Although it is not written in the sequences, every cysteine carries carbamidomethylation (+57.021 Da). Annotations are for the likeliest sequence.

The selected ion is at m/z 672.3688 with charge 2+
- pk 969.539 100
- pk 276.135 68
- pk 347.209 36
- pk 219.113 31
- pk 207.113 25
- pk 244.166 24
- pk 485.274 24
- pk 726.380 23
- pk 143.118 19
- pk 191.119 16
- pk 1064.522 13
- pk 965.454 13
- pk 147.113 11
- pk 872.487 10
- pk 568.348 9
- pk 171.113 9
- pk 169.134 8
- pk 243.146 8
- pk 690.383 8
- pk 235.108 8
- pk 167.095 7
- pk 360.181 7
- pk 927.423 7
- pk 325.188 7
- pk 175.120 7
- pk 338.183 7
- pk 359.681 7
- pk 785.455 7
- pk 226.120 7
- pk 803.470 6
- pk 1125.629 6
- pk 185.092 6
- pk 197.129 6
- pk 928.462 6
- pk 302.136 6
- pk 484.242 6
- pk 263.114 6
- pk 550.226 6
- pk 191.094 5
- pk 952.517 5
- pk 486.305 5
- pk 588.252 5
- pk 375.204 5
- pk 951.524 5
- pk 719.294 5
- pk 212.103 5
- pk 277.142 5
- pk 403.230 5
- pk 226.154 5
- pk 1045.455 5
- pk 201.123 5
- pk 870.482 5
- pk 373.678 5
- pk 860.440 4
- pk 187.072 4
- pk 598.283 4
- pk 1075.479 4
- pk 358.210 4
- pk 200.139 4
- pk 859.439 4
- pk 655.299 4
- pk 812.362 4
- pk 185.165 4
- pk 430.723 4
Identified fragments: 147.113 y1, 244.166 y2, 486.305 y4, 785.455 y7, 872.487 y8, 969.539 y9, 485.274 y9^2+, 1125.629 y11, 219.113 b2, 276.135 b3, 375.204 b4, 226.154 y2-18, 951.524 y9-18, 952.517 y9-17, 191.119 a2, 347.209 a4, 143.118 internal-LG-28, 169.134 internal-VP-28, 171.113 internal-LG, 185.092 internal-PS, 187.072 internal-GE, 197.129 internal-VP, 201.123 internal-SL, 243.146 internal-NK, 325.188 internal-AGVP, 484.242 internal-PSLGE, 598.283 internal-PSLGEN
Peptide matches:
1) FAGVPSLGENKPK (almost certain)
Precursor mass error: -1.1 ppm
Backbone bonds with an ion: 8 of 12
Species: Bombyx mori
Precursor neutral mass: 1342.723 Da

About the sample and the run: Sampled organism(s): Bombyx mori. Recorded for this sample: material: whole animal; time: pupa, day 3 post-pupation; stage: pupa. Protease: trypsin. Acquisition details: instrument Orbitrap Exploris 480, fragmentation HCD.